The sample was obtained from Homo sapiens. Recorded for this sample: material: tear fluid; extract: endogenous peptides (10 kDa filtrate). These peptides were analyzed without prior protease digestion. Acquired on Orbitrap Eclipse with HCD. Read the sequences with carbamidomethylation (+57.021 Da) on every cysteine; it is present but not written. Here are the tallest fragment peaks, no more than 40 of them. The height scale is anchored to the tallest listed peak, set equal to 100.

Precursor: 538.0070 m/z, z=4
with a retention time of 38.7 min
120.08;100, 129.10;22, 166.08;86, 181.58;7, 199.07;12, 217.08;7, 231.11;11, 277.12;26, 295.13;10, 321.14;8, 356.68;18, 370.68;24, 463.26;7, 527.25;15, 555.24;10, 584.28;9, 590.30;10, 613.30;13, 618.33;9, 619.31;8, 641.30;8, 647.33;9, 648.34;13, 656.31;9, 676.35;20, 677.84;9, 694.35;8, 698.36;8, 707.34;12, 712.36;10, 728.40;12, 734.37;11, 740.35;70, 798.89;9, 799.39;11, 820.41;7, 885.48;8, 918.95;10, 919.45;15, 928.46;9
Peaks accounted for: imm. F at 120.08, y1 at 166.08, int SE-H2O at 199.07, int SE at 217.08, y2-H2O at 277.12, y2 at 295.13, b7++ at 321.14, b8++ at 370.68, b5 at 527.25, b8-CH4SO at 676.35, b14++ at 677.84, a8 at 712.36, b15++ at 734.37, b8 at 740.35, b16++ at 798.89, b16++ isotope at 799.39, b19-H2O++ at 918.95, b19-NH3++ at 919.45
Matches:
  GKGM[Oxidation]HGGVPGGKQFIENGSEF - very likely, 90%
Chemical formula: C93H141N27O30S
Calculated monoisotopic mass: 2148.0058 Da
Mass error: -3.2 ppm
Bond coverage: 8 of 20
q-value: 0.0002
From protein: Extracellular glycoprotein lacritin (LACRT, Q9GZZ8)
Location: 103-123
Protein's organism: Homo sapiens